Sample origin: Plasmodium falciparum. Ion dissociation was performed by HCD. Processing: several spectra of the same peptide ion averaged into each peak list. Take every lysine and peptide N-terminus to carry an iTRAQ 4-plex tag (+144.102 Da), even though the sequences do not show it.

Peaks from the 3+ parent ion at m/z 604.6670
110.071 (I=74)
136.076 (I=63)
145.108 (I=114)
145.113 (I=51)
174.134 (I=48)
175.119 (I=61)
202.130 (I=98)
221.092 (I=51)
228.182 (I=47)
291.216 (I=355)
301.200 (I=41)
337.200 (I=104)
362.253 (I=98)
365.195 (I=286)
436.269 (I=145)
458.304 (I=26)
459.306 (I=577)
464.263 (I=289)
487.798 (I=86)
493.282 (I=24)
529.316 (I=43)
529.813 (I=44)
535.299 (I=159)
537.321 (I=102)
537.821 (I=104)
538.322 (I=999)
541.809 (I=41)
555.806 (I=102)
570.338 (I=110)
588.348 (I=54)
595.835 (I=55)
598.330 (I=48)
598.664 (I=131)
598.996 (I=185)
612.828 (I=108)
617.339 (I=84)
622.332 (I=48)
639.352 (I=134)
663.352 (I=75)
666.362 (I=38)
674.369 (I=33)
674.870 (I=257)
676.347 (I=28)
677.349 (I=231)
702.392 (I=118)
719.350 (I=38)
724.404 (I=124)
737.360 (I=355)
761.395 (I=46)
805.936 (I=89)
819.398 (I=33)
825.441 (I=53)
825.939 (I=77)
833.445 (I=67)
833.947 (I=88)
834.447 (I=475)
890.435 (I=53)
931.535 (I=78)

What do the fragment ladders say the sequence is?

Charge 3+ and m/z 604.6670 put the neutral mass of the precursor at 1810.979 Da.

Stepping through the y ions from the C-terminus, beginning from water plus a proton (19.018):
y1 291.216: +272.198 = K(+144.10)
y2 362.253: +71.037 = A
y3 459.306: +97.053 = P
y4 588.348: +129.042 = E
y5 702.392: +114.044 = N
What remains between the final y ion and the whole peptide (MH+)? 1109.59 = residues left unassigned

b ladder, starting at 1.007 for a proton, read from the N-terminus:
b1 202.130: +201.123 = G with the terminal +144.10
b2 365.195: +163.065 = Y
b3 464.263: +99.068 = V
b4 535.299: +71.036 = A
b5 622.332: +87.033 = S
b6 737.360: +115.028 = D

From b 737.360, y 702.392 and the neutral mass: 373.24 = a gap that fits K(+144.10) + T (order open)

These singly charged ions give only part of the sequence: GYVASD[gap 373.24]NEPAK.

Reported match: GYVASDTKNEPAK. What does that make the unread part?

- TK[iTRAQ4plex]: calculated 373.245, observed 373.24
Total: 1810.979 Da calculated, 1810.979 Da from the precursor.

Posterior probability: 99%
Fragment ions: Y immonium (136.076); whole tag (145.108); a1 (174.134); b1 (202.130); y1 (291.216); a2 (337.200); y2 (362.253); b2 (365.195); a3 (436.269); y3 (459.306); b3 (464.263); y6++ (487.798); y7-H2O++ (529.316); y7-NH3++ (529.813); b4 (535.299); y7++ (538.322); b8++ (555.806); y4-H2O (570.338); y4 (588.348); y8++ (595.835); prec-H2O+++ (598.664); prec-NH3+++ (598.996); b9++ (612.828); TKNE internal (617.339); b5 (622.332); y9++ (639.352); y10-NH3++ (666.362); y10++ (674.870); b10++ (677.349); y5 (702.392); b6-H2O (719.350); y11++ (724.404); b6 (737.360); b12++ (761.395); y12++ (805.936)